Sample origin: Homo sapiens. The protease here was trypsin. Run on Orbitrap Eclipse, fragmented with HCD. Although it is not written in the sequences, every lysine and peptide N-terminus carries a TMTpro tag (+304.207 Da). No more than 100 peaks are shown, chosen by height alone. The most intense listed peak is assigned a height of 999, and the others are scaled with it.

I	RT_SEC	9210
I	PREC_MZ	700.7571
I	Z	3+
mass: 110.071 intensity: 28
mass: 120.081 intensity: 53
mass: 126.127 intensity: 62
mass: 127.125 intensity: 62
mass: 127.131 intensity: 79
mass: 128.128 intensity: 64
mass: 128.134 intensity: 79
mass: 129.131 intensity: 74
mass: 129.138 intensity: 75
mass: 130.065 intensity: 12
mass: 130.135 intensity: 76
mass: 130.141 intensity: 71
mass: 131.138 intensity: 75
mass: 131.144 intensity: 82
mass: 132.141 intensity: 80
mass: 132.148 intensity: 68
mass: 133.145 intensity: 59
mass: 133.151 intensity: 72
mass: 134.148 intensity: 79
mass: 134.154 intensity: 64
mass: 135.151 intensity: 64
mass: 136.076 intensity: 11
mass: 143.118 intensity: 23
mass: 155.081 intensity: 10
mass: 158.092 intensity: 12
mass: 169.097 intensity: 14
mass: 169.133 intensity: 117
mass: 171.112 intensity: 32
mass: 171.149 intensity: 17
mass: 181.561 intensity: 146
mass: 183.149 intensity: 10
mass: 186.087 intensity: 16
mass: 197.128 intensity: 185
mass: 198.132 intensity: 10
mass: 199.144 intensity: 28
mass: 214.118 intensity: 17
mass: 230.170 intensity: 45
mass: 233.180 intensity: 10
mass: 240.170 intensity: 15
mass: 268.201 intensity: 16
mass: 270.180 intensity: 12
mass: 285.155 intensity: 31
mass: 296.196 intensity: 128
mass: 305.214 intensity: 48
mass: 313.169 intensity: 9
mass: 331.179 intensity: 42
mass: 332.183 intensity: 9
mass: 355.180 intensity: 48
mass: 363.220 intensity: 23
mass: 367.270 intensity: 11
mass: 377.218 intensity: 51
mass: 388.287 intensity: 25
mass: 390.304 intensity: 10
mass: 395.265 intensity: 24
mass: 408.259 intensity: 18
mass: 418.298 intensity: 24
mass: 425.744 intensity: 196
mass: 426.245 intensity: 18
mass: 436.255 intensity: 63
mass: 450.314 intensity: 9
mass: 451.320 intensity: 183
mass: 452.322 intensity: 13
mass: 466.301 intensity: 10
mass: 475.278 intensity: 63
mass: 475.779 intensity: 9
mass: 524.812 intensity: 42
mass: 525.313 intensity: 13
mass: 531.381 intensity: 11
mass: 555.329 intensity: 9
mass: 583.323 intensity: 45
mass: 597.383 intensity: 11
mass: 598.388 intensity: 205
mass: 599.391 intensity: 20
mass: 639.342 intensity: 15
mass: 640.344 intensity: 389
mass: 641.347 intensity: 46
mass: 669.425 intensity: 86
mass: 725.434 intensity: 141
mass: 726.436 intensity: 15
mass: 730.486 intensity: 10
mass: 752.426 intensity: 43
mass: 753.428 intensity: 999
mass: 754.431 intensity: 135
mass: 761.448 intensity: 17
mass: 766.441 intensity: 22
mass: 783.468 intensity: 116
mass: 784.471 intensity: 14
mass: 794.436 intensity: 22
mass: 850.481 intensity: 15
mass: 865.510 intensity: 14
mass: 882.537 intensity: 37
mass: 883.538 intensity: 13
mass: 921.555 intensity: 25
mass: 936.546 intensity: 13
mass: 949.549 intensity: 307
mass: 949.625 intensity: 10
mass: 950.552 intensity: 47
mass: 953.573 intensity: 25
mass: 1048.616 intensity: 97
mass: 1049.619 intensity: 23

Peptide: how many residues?
The peptide has 14 residues.

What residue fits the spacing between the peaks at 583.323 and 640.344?
Taking the difference yields 57.021, in agreement with glycine (G), residue mass 57.021.

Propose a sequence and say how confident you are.
MFGIPVVVAVNAFK, 99%

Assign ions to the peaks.
120.081 imm(F), 126.127 reporter, 127.125 reporter, 127.131 reporter, 128.128 reporter, 128.134 reporter, 129.131 reporter, 129.138 reporter, 130.135 reporter, 130.141 reporter, 131.138 reporter, 131.144 reporter, 132.141 reporter, 132.148 reporter, 133.145 reporter, 133.151 reporter, 134.148 reporter, 134.154 reporter, 135.151 reporter, 143.118 int. GI-CO, 158.092 int. NA-CO, 169.133 int. PV-CO, 171.112 int. GI, 171.149 int. VV-CO, 186.087 int. NA, 197.128 int. PV, 198.132 int. PV M+1, 199.144 int. VV, 214.118 int. VN, 270.180 int. VVA, 285.155 int. AVN, 296.196 int. PVV, 305.214 whole tag, 395.265 int. PVVV, 408.259 a1, 436.255 b1, 451.320 y1, 452.322 y1 M+1, 466.301 int. PVVVA, 555.329 a2, 583.323 b2, 598.388 y2, 599.391 y2 M+1, 640.344 b3, 641.347 b3 M+1, 669.425 y3, 725.434 a4, 726.436 a4 M+1, 753.428 b4, 754.431 b4 M+1, 766.441 y4-NH3, 783.468 y4, 784.471 y4 M+1, 850.481 b5, 865.510 y5-NH3, 882.537 y5, 883.538 y5 M+1, 921.555 a6, 936.546 y6-NH3, 949.549 b6, 950.552 b6 M+1, 953.573 y6, 1048.616 b7, 1049.619 b7 M+1

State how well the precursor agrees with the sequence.
From the calculated m/z, 700.7560, an error of +1.5 ppm follows.

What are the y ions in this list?
y1, y2, y3, y4, y5 and y6.